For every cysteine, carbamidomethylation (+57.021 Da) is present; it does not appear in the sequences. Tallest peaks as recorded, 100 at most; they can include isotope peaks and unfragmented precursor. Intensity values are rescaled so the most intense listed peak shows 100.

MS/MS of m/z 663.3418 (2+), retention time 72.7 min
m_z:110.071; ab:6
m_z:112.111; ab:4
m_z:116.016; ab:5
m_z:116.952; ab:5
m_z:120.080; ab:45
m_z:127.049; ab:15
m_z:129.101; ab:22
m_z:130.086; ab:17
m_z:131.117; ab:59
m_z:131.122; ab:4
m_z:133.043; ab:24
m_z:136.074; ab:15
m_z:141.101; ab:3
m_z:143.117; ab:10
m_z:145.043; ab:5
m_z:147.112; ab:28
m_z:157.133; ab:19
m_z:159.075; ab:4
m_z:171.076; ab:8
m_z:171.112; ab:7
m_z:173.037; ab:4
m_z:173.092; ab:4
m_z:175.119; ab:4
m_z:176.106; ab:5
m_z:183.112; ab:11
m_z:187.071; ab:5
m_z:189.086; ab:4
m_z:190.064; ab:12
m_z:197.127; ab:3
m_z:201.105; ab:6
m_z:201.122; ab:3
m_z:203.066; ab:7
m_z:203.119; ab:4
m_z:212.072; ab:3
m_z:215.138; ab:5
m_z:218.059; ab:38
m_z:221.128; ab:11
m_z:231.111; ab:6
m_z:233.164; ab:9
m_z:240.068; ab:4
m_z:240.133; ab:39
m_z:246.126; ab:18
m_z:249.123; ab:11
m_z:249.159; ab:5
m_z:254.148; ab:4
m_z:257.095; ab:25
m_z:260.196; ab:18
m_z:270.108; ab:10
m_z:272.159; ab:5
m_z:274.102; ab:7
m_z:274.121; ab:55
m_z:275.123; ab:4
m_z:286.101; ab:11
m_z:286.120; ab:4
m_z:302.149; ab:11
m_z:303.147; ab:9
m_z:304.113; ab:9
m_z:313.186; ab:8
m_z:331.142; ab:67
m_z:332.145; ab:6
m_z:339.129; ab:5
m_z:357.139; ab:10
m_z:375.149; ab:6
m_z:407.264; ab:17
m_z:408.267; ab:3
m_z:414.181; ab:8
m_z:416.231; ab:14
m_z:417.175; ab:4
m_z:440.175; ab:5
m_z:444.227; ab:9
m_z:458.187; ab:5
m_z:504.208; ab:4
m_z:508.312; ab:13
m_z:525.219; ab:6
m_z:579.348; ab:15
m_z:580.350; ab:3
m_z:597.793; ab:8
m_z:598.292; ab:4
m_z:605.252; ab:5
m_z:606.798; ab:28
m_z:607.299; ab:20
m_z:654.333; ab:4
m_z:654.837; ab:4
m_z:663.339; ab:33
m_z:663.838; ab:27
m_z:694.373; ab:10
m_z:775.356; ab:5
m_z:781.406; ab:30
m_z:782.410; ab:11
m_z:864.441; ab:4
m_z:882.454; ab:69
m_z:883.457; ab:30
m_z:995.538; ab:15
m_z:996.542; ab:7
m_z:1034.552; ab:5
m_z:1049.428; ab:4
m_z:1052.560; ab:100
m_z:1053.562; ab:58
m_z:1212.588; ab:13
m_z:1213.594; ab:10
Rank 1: ICGLTSDATFLK 0.99
Modified residues: only the fixed ones
Elemental formula: C58H96N14O19S
Calculated mass: 1324.6697 Da
Mass error: -0.5 ppm
Matched intensity: 75%
Bond coverage: 11 of 11
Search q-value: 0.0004
From protein: Ubiquitin carboxyl-terminal hydrolase (Bm13846, A0A0H5S0S1)
Protein positions: 189-200
Neutral mass: 1324.669 Da
Ions assigned:
immonium F: 120.08
y1-H2O: 129.10
y1-NH3: 130.09
immonium C(cam): 133.04
GL-CO internal: 143.12
y1: 147.11
DA-CO internal: 159.08
TS-H2O internal: 171.08
GL internal: 171.11
AT internal: 173.09
DA internal: 187.07
TS internal: 189.09
CG-CO internal: 190.06
LT-H2O internal: 197.13
SD internal: 203.07
LT internal: 215.14
CG internal: 218.06
TF-CO internal: 221.13
TF-H2O internal: 231.11
a2: 246.13
TF internal: 249.12
GLT-H2O internal: 254.15
y2: 260.20
GLT internal: 272.16
SDA internal: 274.10
b2: 274.12
b2 isotope: 275.12
TSD-H2O internal: 286.10
a3: 303.15
TSD internal: 304.11
b3: 331.14
b3 isotope: 332.15
TSDA internal: 375.15
y3: 407.26
y3 isotope: 408.27
a4: 416.23
b4: 444.23
y4: 508.31
y5: 579.35
y5 isotope: 580.35
y11-H2O++: 597.79
y11-H2O++ isotope: 598.29
y11++: 606.80
y11++ isotope: 607.30
prec-H2O++: 654.33
prec-H2O++ isotope: 654.84
prec++: 663.34
prec++ isotope: 663.84
y6: 694.37
y7: 781.41
y7 isotope: 782.41
y8-H2O: 864.44
y8: 882.45
y8 isotope: 883.46
y9: 995.54
y9 isotope: 996.54
y10-H2O: 1034.55
y10: 1052.56
y10 isotope: 1053.56
y11: 1212.59
y11 isotope: 1213.59

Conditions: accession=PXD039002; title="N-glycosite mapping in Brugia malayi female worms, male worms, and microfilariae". The sample was prepared from Brugia malayi. Conditions of this sample: material: microfilariae; time: microfilariae; treatment: PNGase F deglycosylation in 18O water; extract: total tryptic peptides (no enrichment). The proteins were cleaved with trypsin. Spectra were acquired by HCD fragmentation; the instrument was Q Exactive.